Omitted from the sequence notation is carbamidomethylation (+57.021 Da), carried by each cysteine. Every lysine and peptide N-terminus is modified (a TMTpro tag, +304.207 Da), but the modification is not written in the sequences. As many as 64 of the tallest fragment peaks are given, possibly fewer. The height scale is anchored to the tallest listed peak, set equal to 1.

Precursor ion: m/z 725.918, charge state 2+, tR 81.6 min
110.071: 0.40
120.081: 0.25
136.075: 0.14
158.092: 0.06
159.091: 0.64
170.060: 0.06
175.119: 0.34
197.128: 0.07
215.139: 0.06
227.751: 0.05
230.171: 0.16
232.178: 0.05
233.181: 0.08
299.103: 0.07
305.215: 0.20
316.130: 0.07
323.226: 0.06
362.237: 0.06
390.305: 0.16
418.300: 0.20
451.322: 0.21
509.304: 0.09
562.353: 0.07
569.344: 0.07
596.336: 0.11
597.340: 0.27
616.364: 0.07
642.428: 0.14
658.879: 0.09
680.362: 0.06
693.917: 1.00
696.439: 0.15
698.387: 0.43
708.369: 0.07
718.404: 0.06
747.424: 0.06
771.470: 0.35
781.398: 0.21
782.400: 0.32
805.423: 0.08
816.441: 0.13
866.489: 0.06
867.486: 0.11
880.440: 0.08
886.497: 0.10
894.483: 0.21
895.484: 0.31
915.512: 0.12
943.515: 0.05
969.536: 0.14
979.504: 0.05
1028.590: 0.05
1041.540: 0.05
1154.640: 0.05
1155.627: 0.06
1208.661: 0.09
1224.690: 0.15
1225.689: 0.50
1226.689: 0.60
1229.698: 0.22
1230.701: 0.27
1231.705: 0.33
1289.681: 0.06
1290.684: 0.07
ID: LM[+15.9949]DEAVLALR
Estimated confidence: very likely, 90%
Chemical formula: C57[13C]7H112N14[15N]2O19S | Calculated monoisotopic mass: 1449.8186 Da | Share of listed intensity explained: 30% | Backbone bonds with an ion: 7 of 9 | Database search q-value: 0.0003 | Source protein: Stalled ribosome sensor GCN1 (GCN1, Q92616) | Position in protein: 314-323 | Precursor neutral mass: 1449.821 Da
Marked peaks:
175.119 → y1
642.428 → y6
771.470 → y7
886.497 → y8
418.300 → b1
680.362 → b3
880.440 → b5
979.504 → b6
158.092 → y1-NH3
969.536 → y9-CH4SO
616.364 → b3-CH4SO
816.441 → b5-CH4SO
915.512 → b6-CH4SO
1028.590 → b7-CH4SO
390.305 → a1
693.917 → precursor-CH4SO^2
305.215 → cleaved tag

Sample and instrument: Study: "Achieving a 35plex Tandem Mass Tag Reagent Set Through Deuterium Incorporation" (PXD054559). The sample was sourced from Homo sapiens. The sample: material: cells. The proteins were cleaved with trypsin. Note that fragmentation was by HCD.